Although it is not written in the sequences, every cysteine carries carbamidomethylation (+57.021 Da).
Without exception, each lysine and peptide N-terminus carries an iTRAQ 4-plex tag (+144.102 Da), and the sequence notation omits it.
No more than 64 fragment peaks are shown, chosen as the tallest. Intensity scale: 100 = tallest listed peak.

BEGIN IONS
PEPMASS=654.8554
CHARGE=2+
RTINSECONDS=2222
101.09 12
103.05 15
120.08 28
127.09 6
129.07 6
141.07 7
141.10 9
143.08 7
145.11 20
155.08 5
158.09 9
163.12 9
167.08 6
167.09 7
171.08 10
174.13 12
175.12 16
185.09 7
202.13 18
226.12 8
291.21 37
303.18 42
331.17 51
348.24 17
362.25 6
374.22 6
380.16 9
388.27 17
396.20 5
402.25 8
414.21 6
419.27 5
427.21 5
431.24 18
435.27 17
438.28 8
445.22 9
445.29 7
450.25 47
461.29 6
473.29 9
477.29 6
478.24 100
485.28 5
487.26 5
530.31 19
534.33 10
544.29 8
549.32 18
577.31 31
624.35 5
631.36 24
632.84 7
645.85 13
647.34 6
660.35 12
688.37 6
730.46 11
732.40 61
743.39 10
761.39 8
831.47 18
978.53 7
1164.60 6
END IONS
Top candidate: GEFVTTVQQR
Match probability: 99%
Formula: C54[13C]3H93N16[15N]O18
Theoretical neutral mass: 1307.6955 Da
Mass error: +0.5 ppm
Protein match: Malate dehydrogenase, cytoplasmic (MDH1, P40925)
Neutral mass: 1307.696 Da
Fragment matches:
ion	m/z
imm. F	120.08
tag ion	145.11
y1-17	158.09
a1	174.13
y1	175.12
b1	202.13
y2	303.18
b2	331.17
y3-17	414.21
y3	431.24
a3	450.25
b3	478.24
y4	530.31
a4	549.32
b4	577.31
y5	631.36
precursor-18^2	645.85
b5-18	660.35
y6	732.40
b6-18	761.39
y7	831.47
y8	978.53

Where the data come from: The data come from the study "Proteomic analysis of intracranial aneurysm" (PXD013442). This sample is of Homo sapiens origin. Recorded for this sample: material: brain vessel tissue; groups in itraq mix: control and three intracranial aneurysm subgroups (pooled). Enzyme: trypsin. Setup: LTQ Orbitrap, HCD.